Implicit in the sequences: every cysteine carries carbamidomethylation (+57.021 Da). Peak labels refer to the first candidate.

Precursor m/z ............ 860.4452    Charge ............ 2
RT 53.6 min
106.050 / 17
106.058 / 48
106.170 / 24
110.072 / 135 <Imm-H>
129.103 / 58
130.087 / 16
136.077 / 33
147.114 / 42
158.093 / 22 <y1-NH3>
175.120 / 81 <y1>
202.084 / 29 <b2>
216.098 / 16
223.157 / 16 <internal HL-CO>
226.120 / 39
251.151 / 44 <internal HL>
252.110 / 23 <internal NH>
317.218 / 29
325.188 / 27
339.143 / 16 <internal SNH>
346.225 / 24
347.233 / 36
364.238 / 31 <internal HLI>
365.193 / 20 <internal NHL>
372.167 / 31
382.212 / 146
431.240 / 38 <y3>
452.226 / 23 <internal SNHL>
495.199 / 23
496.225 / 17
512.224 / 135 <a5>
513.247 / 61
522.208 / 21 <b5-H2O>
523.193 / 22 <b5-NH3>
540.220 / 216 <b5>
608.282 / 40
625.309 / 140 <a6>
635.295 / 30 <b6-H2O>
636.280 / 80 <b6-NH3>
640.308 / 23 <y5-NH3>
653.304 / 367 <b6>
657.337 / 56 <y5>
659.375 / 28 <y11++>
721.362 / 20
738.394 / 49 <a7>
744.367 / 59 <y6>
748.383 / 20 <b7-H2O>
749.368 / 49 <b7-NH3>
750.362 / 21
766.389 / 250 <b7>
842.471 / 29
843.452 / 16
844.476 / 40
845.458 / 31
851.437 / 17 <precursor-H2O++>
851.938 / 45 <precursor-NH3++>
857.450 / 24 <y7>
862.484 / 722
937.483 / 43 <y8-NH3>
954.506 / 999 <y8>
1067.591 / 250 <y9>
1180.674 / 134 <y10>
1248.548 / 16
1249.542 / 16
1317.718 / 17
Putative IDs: {"SNSNHLIPLSPEQQR": 0.99}
Modifications: none
Formula: C72H118N24O25
Calculated monoisotopic mass: 1718.8700 Da
Mass error: +3.4 ppm
Share of listed intensity explained: 68%
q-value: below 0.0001
Protein: Uncharacterized protein (CAALFM_C108900WA, A0A1D8PEG9)
Position in protein: 33-47
Organism: Candida albicans

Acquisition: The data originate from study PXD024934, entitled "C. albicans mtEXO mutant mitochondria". Taxon: Candida albicans. Sample details: material: isolated mitochondria; extract: FASP trypsin digest. Enzymatic digestion was performed using trypsin. Note that the data were acquired on LTQ Orbitrap Elite with HCD fragmentation.